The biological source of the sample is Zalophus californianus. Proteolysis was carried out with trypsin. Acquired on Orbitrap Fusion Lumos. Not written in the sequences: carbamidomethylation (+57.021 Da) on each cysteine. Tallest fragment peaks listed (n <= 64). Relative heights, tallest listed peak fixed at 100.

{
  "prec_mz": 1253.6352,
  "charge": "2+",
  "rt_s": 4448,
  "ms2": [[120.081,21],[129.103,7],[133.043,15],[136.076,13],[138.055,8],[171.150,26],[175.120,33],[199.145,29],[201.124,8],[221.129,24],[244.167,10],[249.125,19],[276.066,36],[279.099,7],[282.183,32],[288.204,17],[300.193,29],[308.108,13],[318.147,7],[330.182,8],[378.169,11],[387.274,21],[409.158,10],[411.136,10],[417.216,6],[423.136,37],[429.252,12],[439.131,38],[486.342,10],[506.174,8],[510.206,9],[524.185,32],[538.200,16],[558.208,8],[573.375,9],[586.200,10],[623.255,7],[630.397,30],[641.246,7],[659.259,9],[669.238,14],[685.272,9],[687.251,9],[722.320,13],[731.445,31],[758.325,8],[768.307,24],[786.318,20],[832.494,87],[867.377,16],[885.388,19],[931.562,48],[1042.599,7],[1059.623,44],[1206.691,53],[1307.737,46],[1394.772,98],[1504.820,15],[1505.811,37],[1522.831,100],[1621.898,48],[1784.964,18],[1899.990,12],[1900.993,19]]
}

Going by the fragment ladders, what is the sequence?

Neutral mass 2505.256 Da (precursor m/z 1253.6352, 2+).

Start at 19.018 (water plus a proton) and follow the y series from the C-terminus:
y1 175.120: +156.102 = R
y2 288.204: +113.084 = L/I
y3 387.274: +99.070 = V
y4 486.342: +99.068 = V
y5 573.375: +87.033 = S
y6 630.397: +57.022 = G
y7 731.445: +101.048 = T
y8 832.494: +101.049 = T
y9 931.562: +99.068 = V
y10 1059.623: +128.061 = Q
y11 1206.691: +147.068 = F
y12 1307.737: +101.046 = T
y13 1394.772: +87.035 = S
y14 1522.831: +128.059 = Q
y15 1621.898: +99.067 = V
y16 1784.964: +163.066 = Y
y17 1899.990: +115.026 = D
Gap from the last y ion to MH+: 606.27 = residues left unassigned

b ions, from the N-terminus, starting at a proton (1.007):
b2 199.145: +198.138 = tentatively V + V
b3 300.193: +101.048 = T
b 722.320: +422.127 = residues left unassigned
b 885.388: +163.068 = Y

From b 300.193, y 1899.990 and the neutral mass: 307.09 = possibly C(+57.02) + F (order not shown)

The steps fix [198.138]T[307.09]DYVQSTFQVTTGSVVLR, where a mass stands for residues that they leave open. L is written for L/I.

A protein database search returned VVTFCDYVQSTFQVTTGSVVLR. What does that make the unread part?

198.138 Da is VV, whose residues add up to 198.137.
307.09 Da is FC(+57.02), whose residues add up to 307.099.
The whole peptide comes to 2505.257 Da, against 2505.256 measured.

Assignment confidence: secure
Peak identities: 1522.831 y14, 1394.772 y13, 832.494 y8, 1206.691 y11, 1621.898 y15, 931.562 y9, 1307.737 y12, 1059.623 y10, 439.131 int. CDY, 1505.811 y14-17, 423.136 int. FCD, 276.066 int. CD, 175.120 y1, 524.185 int. TFCD, 282.183 b3-18, 731.445 y7, 630.397 y6, 300.193 b3, 199.145 b2, 171.150 a2, 221.129 int. TF-28, 387.274 y3, 120.081 imm(F), 1900.993 y17 M+1, 885.388 b7, 249.125 int. TF, 1784.964 y16, 288.204 y2, 538.200 int. CDYV, 867.377 b7-18, 1504.820 y14-18, 133.043 imm(C(cam)), 136.076 imm(Y), 722.320 b6, 308.108 int. FC, 1899.990 y17, 429.252 b4-18, 378.169 int. DYV, 409.158 int. TFC, 486.342 y4, 586.200 int. FCDY, 573.375 y5, 201.124 int. VT, 1042.599 y10-17, 279.099 int. DY